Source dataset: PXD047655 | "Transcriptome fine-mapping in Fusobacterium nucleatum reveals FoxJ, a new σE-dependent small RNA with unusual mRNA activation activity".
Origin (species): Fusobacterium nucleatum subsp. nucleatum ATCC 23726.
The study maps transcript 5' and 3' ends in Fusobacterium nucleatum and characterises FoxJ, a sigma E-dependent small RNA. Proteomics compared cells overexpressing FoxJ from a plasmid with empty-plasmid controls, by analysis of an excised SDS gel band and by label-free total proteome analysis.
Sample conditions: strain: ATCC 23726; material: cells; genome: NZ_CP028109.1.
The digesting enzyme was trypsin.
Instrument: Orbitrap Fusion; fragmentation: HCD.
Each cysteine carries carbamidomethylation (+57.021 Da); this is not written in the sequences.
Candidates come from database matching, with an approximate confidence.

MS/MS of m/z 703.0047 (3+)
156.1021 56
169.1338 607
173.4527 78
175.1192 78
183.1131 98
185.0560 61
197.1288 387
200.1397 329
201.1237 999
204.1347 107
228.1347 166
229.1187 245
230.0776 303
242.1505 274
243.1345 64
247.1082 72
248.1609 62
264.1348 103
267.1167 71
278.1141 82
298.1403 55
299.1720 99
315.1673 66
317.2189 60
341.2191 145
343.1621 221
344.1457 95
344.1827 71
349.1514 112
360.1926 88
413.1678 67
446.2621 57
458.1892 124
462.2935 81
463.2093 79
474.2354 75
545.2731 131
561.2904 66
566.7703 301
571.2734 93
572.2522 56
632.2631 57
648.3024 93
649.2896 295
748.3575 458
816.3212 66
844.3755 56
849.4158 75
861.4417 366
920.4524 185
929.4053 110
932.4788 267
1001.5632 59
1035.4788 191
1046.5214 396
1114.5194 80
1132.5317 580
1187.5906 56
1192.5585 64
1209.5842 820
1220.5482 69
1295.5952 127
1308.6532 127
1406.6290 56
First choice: DIDNIIQYPN(deam)ACKDELGK
Probability correct: 99%
Formula: C90H143N23O33S | Matched intensity: 36% | Bond coverage: 13 of 17 | Protein: Inosine-5'-monophosphate dehydrogenase (guaB, D5RBF8) | Location: 200-217 | Taxon: Fusobacterium nucleatum | Stretches of unproven order: D1-I2, I6-Q7, C12-K13, G17-K18
Fragment matches:
204.1347 → y2
317.2189 → y3
446.2621 → y4
561.2904 → y5
849.4158 → y7
920.4524 → y8
1035.4788 → y9
1132.5317 → y10
566.7703 → y10²⁺
1295.5952 → y11
648.3024 → y11²⁺
229.1187 → b2
344.1457 → b3
458.1892 → b4
571.2734 → b5
1114.5194 → y10-H2O
1406.6290 → y12-NH3
201.1237 → a2
341.2191 → int. NII
343.1621 → int. IDN
572.2522 → int. PN(deam)ACK